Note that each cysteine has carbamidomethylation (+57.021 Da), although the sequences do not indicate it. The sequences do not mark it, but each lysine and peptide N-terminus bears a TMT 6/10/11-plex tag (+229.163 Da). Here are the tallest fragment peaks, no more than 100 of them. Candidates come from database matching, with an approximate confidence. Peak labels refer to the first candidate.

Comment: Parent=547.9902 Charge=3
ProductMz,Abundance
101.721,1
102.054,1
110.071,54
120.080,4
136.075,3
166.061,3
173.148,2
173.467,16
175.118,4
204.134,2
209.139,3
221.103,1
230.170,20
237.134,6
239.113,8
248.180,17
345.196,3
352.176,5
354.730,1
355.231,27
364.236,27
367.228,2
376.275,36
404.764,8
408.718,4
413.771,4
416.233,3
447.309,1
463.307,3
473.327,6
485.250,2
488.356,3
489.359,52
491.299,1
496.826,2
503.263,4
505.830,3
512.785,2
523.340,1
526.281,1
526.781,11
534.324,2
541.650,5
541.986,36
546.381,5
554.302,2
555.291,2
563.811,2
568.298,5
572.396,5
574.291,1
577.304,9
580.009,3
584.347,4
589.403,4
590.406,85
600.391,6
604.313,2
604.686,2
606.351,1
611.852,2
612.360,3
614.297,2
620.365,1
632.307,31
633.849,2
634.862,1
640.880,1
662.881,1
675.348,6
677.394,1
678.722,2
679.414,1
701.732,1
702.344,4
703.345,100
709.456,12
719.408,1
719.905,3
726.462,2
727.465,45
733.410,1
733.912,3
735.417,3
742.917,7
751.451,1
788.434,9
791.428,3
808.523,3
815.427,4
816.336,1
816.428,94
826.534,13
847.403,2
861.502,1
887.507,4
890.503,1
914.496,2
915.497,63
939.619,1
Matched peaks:
703.345 → b5
816.428 → b6
590.406 → y3
915.497 → b7
110.071 → immonium H
489.359 → y2
727.465 → y4
541.986 → precursor-H2O^3
376.275 → y1
632.307 → b4
355.231 → y4-H2O^2
364.236 → y4^2
230.170 → whole tag
826.534 → y5
709.456 → y4-H2O
526.781 → b8^2
788.434 → a6
577.304 → b9^2
239.113 → int. HT
404.764 → y5-H2O^2
237.134 → int. VH
675.348 → a5
572.396 → y3-H2O
568.298 → b9-H2O^2
413.771 → y5^2
887.507 → a7
503.263 → b3
209.139 → int. VH-CO
416.233 → b2
808.523 → y5-H2O
505.830 → y7^2
345.196 → b1
604.313 → a4
496.826 → y7-H2O^2
485.250 → b3-H2O
614.297 → b4-H2O
633.849 → b10^2
939.619 → y6
102.054 → immonium E
221.103 → int. HT-H2O
Top candidate: DASEAIVHTLK, very high, 99%
Calculated mass: 1640.9503 Da; Precursor error: -0.9 ppm; Cleavages seen: 10 of 10; Taxon: Chaetomium thermophilum; Precursor neutral mass: 1640.949 Da

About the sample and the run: Sample origin: Thermochaetoides thermophila. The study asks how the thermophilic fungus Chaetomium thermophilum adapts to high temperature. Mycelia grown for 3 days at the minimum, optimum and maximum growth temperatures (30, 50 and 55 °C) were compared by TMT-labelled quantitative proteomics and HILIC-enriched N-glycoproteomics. Sample details: strain: CGMCC 3.17990; material: mycelium; medium: CCM medium; time: 3 days growth; temperature: 30, 50 and 55 °C mixed in one TMT set; fraction: 18. Digestion of the proteins employed trypsin. The instrument in this experiment was Q Exactive Plus; ions were fragmented by HCD.